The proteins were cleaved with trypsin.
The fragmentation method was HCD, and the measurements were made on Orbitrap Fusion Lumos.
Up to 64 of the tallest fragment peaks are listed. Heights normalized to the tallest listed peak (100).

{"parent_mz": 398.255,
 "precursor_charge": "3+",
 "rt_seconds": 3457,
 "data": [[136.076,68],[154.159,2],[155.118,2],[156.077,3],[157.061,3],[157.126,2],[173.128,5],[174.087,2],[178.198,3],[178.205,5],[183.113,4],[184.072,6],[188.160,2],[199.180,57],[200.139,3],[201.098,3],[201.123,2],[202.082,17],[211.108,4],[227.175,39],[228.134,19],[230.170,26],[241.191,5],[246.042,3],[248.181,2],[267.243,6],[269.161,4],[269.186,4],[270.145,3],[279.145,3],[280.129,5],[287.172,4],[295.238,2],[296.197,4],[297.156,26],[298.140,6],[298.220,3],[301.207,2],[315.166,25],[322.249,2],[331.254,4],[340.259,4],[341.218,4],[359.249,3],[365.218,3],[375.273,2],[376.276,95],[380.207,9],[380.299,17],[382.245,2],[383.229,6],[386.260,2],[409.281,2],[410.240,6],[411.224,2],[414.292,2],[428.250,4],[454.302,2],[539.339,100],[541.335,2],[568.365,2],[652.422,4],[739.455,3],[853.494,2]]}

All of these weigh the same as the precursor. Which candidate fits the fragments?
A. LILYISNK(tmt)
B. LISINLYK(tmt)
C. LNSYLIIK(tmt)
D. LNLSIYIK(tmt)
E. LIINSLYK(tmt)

Chosen: E (LIINSLYK(tmt)).

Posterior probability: 0.99
Fragment annotation: 136.076 immonium Y, 173.128 SL-CO internal, 174.087 NS-CO internal, 183.113 SL-H2O internal, 184.072 NS-H2O internal, 199.180 a2, 200.139 IN-CO internal, 201.123 SL internal, 202.082 NS internal, 227.175 b2, 228.134 IN internal, 230.170 cleaved tag, 297.156 INS-H2O internal, 315.166 INS internal, 322.249 b3-H2O, 340.259 b3, 341.218 IIN internal, 359.249 y1-NH3, 376.276 y1, 428.250 IINS internal, 454.302 b4, 539.339 y2, 541.335 b5, 652.422 y3, 739.455 y4, 853.494 y5